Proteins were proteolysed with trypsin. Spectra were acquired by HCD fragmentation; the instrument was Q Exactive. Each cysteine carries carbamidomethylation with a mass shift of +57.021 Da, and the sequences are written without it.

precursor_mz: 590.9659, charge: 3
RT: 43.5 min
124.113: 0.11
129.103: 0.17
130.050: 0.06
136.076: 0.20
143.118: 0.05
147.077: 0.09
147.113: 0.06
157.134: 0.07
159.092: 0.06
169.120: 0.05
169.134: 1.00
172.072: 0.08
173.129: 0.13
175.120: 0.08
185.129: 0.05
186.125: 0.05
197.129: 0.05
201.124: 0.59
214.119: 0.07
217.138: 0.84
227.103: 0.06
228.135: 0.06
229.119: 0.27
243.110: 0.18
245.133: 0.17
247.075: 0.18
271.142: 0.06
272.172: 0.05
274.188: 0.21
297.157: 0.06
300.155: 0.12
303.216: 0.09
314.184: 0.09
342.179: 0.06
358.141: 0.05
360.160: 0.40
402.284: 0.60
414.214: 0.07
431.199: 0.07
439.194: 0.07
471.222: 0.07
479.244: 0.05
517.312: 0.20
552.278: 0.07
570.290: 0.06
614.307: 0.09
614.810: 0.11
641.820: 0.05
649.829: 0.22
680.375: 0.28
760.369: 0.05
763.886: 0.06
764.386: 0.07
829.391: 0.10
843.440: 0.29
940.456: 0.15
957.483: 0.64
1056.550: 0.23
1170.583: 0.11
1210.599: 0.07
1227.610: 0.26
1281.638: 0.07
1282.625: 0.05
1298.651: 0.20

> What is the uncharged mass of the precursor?
1769.876 Da, found by subtracting 1.00728 from the m/z and multiplying the difference by 3.

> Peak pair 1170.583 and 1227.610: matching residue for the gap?
The residue mass of glycine (G) is 57.021, which matches the gap of 57.027.

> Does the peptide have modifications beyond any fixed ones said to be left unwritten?
No modification to report.

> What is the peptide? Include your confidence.
IMDIAGNVNYYDVRK (very high)

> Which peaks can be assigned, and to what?
ion	m/z
y1	147.11
y2	303.22
y3	402.28
y4	517.31
y5	680.38
y6	843.44
y7	957.48
y7^2	479.24
y8	1056.55
y9	1170.58
y10	1227.61
y10^2	614.31
y11	1298.65
y11^2	649.83
y13^2	763.89
b2	245.13
b3	360.16
y1-H2O	129.10
y7-NH3	940.46
y10-NH3	1210.60
y11-NH3	1281.64
a2	217.14
int IA-CO	157.13
int GN	172.07
int IA	185.13
int NV-CO	186.13
int DI-CO	201.12
int NV	214.12
int DI	229.12
int AGN	243.11
int MD	247.08
int GNV	271.14
int DIA	300.16
int AGNV	342.18
int MDIA	431.20
imm Y	136.08
y10^2 M+1	614.81
y13^2 M+1	764.39

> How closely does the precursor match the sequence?
The theoretical value, m/z 590.9663, yields a relative error of -0.7 ppm.

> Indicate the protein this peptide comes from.
Serine carboxypeptidase-like 48 (SCPL48, Q56WF8, Arabidopsis thaliana), residues 333 to 347 (other genes whose proteins hold it: 3).